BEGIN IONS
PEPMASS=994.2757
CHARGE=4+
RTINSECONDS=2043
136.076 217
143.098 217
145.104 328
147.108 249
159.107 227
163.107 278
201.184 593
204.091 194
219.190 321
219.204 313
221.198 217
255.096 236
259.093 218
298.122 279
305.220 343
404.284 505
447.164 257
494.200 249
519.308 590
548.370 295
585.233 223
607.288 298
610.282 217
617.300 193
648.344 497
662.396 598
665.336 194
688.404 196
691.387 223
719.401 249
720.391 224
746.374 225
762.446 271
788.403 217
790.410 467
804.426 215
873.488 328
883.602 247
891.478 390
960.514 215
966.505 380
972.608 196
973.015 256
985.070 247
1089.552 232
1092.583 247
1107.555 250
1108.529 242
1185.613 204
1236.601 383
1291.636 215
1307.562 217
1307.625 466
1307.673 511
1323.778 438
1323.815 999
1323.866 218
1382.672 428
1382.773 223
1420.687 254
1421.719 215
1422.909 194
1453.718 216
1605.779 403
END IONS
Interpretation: (+304.21)-VDEAATSEEALNADASQDAEMVVPEVDK(+304.21)K(+304.21)
Confidence in the match: 0.90
Molecular formula: C147[13C]21H277N42[15N]3O62S
Share of listed intensity explained: 34%
Bonds covered: 13 of 28
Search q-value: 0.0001
Protein: UBA domain-containing protein (Ahy_B03g061739, A0A444ZRV1)
Organism: Arachis hypogaea
Residues the ladder does not order: S7-E8, N12-A13, D14-V23, P24-D27
Fragment matches: 404.284 b1; 519.308 b2; 648.344 b3; 662.396 y6^2; 719.401 b4; 790.410 b5; 883.602 y2; 891.478 b6; 1089.552 b8-H2O; 1107.555 b8; 1236.601 b9; 1307.625 b10; 1323.815 y6; 1420.687 b11; 1605.779 b13

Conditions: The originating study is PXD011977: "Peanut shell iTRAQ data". Taxon: Arachis hypogaea. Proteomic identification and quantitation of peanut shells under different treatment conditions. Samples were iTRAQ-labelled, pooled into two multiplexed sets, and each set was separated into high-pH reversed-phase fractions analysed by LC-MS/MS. Experimental condition: run type: fraction series; material: shell; extract: high-pH reversed-phase peptide fraction; itraq channels: mixed treatment conditions. Protein cleavage by trypsin. These spectra were measured on TripleTOF 5600.